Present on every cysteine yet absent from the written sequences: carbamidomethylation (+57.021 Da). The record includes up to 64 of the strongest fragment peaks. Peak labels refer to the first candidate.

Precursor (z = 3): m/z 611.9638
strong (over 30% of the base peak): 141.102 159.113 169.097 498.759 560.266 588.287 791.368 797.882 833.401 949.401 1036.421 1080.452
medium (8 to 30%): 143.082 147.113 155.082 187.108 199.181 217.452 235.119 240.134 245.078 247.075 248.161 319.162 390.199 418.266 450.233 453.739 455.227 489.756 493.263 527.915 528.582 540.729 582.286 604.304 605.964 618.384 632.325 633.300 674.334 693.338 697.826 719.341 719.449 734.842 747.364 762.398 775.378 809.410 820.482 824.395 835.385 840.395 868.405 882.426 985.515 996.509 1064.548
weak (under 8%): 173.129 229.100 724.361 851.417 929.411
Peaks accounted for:
a2: 141.102
y1: 147.113
b2: 169.097
b3: 240.134
y17^3: 588.287
parent-H2O^3: 605.964
y12^2: 633.300
y7: 693.338
y13^2: 697.826
y14^2: 747.364
y15^2: 797.882
y16-H2O^2: 824.395
y16^2: 833.401
b17-H2O^2: 835.385
Peptide matches:
1. APATVEDRVSDSATASEK: 90%
Precursor mass error: -3.1 ppm; From protein: Golgi reassembly stacking protein 2 (GORASP2, A0A3Q1MS08); Position in protein: 451-468

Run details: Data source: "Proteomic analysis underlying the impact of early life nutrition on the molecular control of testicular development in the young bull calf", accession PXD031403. organism=Bos taurus. The digestion used trypsin. Data were collected with HCD fragmentation on Q Exactive.